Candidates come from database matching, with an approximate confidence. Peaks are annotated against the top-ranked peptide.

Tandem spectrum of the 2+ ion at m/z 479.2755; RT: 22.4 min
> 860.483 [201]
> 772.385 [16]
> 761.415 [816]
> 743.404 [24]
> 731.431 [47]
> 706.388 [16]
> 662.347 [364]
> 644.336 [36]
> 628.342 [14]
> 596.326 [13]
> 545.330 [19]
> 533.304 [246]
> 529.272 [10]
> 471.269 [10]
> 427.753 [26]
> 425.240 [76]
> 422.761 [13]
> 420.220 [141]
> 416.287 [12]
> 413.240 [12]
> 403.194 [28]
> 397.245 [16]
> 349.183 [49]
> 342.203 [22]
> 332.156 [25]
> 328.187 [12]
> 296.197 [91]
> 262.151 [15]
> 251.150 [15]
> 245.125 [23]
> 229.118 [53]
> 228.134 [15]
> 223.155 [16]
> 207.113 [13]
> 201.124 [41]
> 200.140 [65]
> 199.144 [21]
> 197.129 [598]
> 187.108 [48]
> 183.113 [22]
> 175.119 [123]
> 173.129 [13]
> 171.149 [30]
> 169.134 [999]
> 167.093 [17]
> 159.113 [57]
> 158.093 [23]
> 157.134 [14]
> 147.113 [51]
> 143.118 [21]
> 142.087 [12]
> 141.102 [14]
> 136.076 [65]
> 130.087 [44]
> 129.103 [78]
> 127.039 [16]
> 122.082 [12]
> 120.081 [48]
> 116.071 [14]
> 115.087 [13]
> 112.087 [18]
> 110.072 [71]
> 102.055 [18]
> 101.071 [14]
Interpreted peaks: 175.119 y1+ | 262.151 y2+ | 349.183 y3+ | 420.220 y4+ | 533.304 y5+ | 662.347 y6+ | 761.415 y7+ | 860.483 y8+ | 197.129 b2+ | 296.197 b3+ | 425.240 b4+ | 158.093 y1-NH3+ | 245.125 y2-NH3+ | 332.156 y3-NH3+ | 403.194 y4-NH3+ | 644.336 y6-H2O+ | 743.404 y7-H2O+ | 169.134 a2+ | 397.245 a4+ | 171.149 internal VV-CO | 199.144 internal VV | 201.124 internal VE-CO | 229.118 internal VE | 328.187 internal VVE | 342.203 internal VEI | 413.240 internal VEIA | 102.055 E immonium | 112.087 R-NH3 immonium
Best hit: PVVEIASSR [confident]
Calculated mass: 956.5291 Da
Error: +7.7 ppm
Neutral mass: 956.536 Da

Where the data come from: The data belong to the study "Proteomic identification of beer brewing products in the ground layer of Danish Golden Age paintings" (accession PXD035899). Sample details: material: painting ground layer (canvas). Peptides were generated by digestion with trypsin. Measured on Q Exactive HF (HCD).